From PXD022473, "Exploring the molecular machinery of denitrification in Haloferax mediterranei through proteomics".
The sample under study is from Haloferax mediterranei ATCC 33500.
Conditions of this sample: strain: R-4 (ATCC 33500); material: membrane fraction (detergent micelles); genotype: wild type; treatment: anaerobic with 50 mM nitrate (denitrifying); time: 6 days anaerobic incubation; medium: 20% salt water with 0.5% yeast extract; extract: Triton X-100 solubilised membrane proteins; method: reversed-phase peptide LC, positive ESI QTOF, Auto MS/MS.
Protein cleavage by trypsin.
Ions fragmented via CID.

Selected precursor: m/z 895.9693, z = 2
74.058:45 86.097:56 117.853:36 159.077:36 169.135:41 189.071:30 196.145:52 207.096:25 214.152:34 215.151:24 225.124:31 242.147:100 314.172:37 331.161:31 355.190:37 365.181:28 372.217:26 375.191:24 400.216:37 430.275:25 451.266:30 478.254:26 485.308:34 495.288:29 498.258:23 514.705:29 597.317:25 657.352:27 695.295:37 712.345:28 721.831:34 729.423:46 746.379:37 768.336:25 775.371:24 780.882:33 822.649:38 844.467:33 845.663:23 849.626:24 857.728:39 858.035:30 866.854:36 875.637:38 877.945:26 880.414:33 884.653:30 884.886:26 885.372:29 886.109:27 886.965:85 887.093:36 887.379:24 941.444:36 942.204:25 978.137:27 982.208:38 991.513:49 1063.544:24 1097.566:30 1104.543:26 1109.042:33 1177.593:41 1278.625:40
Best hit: QIGTLTDAFDAVELAAR
Certainty: 0.99
Mods: none; Calculated monoisotopic mass: 1789.9210 Da; Share of listed intensity explained: 31%; Protein: Enolase (eno, I3R8A0); Residues: 328-344; Precursor neutral mass: 1789.924 Da; Order not shown by the fragments: Q1-I2, G3-T4, D7-A8, F9-D10, A11-E13, L14-R17
Ions assigned:
y4: 430.275
y7 +AVE: 729.423
y9 +FD: 991.513
y11 +DA: 1177.593
y12 +T: 1278.625
b2 +QI: 242.147
b4 +GT: 400.216
b2-NH3: 225.124
b5-H2O: 495.288
b6-NH3: 597.317
b7-NH3: 712.345
a2: 214.152
parent-H2O++: 886.965
immonium T: 74.058
immonium L/I: 86.097